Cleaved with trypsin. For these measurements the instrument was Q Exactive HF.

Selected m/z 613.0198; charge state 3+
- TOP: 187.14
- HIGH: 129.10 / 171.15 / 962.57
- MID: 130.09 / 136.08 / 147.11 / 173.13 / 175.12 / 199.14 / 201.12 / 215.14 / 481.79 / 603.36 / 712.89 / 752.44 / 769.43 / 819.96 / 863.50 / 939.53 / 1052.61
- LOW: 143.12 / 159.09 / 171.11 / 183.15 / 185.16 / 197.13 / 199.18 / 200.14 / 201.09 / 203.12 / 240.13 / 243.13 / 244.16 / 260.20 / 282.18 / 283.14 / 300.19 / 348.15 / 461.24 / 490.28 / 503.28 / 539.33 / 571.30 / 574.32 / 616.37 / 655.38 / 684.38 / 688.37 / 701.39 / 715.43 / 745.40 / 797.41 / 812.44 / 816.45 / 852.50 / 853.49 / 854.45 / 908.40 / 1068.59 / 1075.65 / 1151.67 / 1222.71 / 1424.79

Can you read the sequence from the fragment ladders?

The precursor at m/z 613.0198, charge 3+, has a neutral mass of 1836.038 Da.

Here is the y series, read from the C-terminus and starting from water plus a proton (19.018):
y1 147.11: +128.09 = K
y2 260.20: +113.09 = L/I
y4 503.28: +243.08 = possibly D + Q, or E + N (order not shown)
y5 616.37: +113.09 = L/I
y6 715.43: +99.06 = V
y7 852.50: +137.07 = H
y8 939.53: +87.03 = S
y9 1052.61: +113.08 = L/I
y10 1151.67: +99.06 = V
MH+ minus the last y ion: 685.37 = a gap, not read here

b series, reading in from the N-terminus, initial value a proton (1.007):
b2 199.14: +198.13 = possibly V + V
b3 300.19: +101.05 = T

Joining the ladders at b 300.19 and y 1151.67: 386.19 = a gap, not read here

These steps get as far as (198.13 Da)T(386.19 Da)VLSHVL(243.08 Da)LK, leaving the gaps open. I and L are not distinguished.

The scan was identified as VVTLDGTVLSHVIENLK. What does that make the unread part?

198.13 = VV (calculated 198.137)
386.19 = LDGT (calculated 386.180)
243.08 = EN (calculated 243.086)
Peptide mass: 1836.036 Da (calculated).

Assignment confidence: confident, 99%
Peak identities:
147.11 y(1) +K
260.20 y(2) +L
503.28 y(4) +EN
616.37 y(5) +I
715.43 y(6) +V
852.50 y(7) +H
939.53 y(8) +S
1052.61 y(9) +L
1151.67 y(10) +V
655.38 y(12)²⁺ +GT
712.89 y(13)²⁺ +D
769.43 y(14)²⁺ +L
819.96 y(15)²⁺ +T
199.14 b(2) +VV
300.19 b(3) +T
129.10 y(1)-H2O
130.09 y(1)-NH3
282.18 b(3)-H2O
171.15 a(2)